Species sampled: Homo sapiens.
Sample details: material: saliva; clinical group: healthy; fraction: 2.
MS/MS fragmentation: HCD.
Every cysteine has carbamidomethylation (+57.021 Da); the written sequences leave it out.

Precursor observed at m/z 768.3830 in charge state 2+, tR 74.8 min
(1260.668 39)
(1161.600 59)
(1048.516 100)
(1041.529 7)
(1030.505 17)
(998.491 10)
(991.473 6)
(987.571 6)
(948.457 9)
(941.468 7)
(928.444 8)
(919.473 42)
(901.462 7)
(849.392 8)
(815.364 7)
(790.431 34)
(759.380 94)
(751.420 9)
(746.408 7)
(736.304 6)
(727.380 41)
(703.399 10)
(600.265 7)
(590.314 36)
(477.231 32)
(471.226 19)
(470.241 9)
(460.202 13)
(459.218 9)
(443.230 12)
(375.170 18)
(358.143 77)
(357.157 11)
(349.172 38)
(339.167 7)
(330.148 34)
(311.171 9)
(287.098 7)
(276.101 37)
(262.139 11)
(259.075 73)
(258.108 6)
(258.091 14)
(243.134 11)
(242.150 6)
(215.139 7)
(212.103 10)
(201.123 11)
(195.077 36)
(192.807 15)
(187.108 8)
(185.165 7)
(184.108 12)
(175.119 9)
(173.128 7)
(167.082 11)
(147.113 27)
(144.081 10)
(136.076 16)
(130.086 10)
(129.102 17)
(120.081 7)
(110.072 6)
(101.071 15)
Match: QM(+15.99)VIEESILQSDK - 0.99
Mods: oxidation on M2
Formula: C64H110N16O25S
Share of listed intensity explained: 75%
Organism: Homo sapiens
Neutral mass: 1534.751 Da
Order not fixed by the main ion series: Q1-M2
Matched peaks:
* 147.113 = y1
* 262.139 = y2
* 349.172 = y3
* 477.231 = y4
* 590.314 = y5
* 703.399 = y6
* 790.431 = y7
* 919.473 = y8
* 1048.516 = y9
* 1161.600 = y10
* 1260.668 = y11
* 276.101 = b2
* 375.170 = b3
* 129.102 = y1-H2O
* 130.086 = y1-NH3
* 459.218 = y4-H2O
* 460.202 = y4-NH3
* 901.462 = y8-H2O
* 1030.505 = y9-H2O
* 212.103 = b2-CH4SO
* 258.091 = b2-H2O
* 259.075 = b2-NH3
* 311.171 = b3-CH4SO
* 357.157 = b3-H2O
* 358.143 = b3-NH3
* 470.241 = b4-H2O
* 471.226 = b4-NH3
* 600.265 = b5-NH3
* 815.364 = b7-H2O
* 928.444 = b8-H2O
* 1041.529 = b9-H2O
* 101.071 = a1
* 759.380 = prec-H2O++
* 173.128 = internal SI-CO
* 201.123 = internal SI
* 215.139 = internal IE-CO
* 242.150 = internal LQ
* 243.134 = internal IE